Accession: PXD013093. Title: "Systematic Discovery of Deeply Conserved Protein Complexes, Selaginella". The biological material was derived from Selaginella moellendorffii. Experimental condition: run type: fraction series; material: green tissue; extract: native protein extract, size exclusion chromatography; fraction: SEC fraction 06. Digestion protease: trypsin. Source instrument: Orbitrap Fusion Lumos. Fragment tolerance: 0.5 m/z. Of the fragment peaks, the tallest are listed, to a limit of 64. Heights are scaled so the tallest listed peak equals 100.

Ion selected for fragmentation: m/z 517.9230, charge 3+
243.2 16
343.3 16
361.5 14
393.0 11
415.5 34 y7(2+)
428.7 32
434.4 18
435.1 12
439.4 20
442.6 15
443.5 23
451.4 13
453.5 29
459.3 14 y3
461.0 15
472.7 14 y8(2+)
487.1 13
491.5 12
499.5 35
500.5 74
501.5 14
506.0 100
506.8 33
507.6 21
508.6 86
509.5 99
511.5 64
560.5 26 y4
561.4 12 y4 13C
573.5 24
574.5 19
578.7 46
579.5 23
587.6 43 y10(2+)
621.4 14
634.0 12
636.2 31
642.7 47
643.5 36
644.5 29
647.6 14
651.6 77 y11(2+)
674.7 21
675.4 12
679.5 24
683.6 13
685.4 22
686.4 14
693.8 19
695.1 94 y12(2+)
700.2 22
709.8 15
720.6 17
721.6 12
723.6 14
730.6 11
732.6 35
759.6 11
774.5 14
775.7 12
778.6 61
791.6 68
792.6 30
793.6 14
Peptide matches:
- YSQQTDVGITHFR (prob. 99%)
Modified residues: none
Elemental formula: C68H102N20O22
Mass error: -0.4 ppm
Bond coverage: 7 of 12
Source protein: MPN domain-containing protein (SELMODRAFT_173603, D8RRR0)
Protein positions: 1374-1386
Measured neutral mass: 1550.747 Da
Order not shown by the fragments: Q4-T5, V7-I9, H11-R13